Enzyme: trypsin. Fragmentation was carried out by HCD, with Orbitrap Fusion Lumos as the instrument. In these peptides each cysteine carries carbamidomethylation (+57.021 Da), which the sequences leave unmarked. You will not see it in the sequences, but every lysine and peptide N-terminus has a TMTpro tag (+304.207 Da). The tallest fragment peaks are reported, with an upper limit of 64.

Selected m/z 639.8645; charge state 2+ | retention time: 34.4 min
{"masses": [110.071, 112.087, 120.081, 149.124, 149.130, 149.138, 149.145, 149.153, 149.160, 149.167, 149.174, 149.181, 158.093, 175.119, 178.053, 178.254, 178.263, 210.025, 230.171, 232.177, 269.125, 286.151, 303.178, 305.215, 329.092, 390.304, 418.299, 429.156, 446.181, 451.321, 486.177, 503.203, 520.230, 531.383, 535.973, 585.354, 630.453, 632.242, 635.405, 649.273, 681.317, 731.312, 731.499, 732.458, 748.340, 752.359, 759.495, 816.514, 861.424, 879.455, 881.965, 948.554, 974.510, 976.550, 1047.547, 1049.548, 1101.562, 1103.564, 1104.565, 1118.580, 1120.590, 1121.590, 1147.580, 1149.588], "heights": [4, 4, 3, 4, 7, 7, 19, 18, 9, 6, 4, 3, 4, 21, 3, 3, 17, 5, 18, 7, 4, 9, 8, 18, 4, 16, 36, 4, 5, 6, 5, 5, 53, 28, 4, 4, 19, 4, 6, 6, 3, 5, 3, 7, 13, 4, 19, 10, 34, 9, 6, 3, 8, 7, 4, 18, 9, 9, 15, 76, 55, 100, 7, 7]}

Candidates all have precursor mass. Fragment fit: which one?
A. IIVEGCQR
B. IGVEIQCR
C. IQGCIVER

A
Series b and y, matched ions: 12 for A, 4 for B and 3 for C.

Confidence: very high
Explained peaks:
112.087 → R-NH3 immonium
158.093 → y1-NH3
175.119 → y1
286.151 → y2-NH3
303.178 → y2
305.215 → cleaved tag
390.304 → a1
418.299 → b1
446.181 → y3-NH3
503.203 → y4-NH3
520.230 → y4
531.383 → b2
630.453 → b3
632.242 → y5-NH3
649.273 → y5
731.312 → y6-NH3
731.499 → a4
748.340 → y6
759.495 → b4
816.514 → b5
861.424 → y7
948.554 → a6
976.550 → b6